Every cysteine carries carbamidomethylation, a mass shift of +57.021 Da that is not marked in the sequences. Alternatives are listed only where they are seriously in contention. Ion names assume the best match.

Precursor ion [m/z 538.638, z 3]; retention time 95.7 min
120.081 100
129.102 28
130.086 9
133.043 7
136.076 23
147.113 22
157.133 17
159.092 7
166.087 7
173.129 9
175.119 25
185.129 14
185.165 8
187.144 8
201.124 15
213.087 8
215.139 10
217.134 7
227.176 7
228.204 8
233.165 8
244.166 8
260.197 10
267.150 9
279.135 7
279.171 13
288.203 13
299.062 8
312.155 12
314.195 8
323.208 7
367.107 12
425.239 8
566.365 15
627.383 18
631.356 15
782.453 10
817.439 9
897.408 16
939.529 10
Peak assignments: 175.12 -> y1, 288.20 -> y2, 627.38 -> y5, 314.20 -> y5^2, 631.36 -> b5, 136.08 -> Y immonium
Sequences that fit: {"TRYPILENPEILR": 0.90}
Modifications: none | Bond coverage: 4 of 12 | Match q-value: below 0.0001 | From protein: Cyclin-H (CCNH, P51946) | Species: Homo sapiens

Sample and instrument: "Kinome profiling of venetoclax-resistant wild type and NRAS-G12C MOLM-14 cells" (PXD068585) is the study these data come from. In terms of species, the sample is from Homo sapiens. Conditions of this sample: strain: MOLM-14; material: cells; genotype: NRAS G12C; extract: multiplexed kinase inhibitor bead enrichment. Digestion: trypsin. Which instrument and fragmentation? Q Exactive HF and HCD.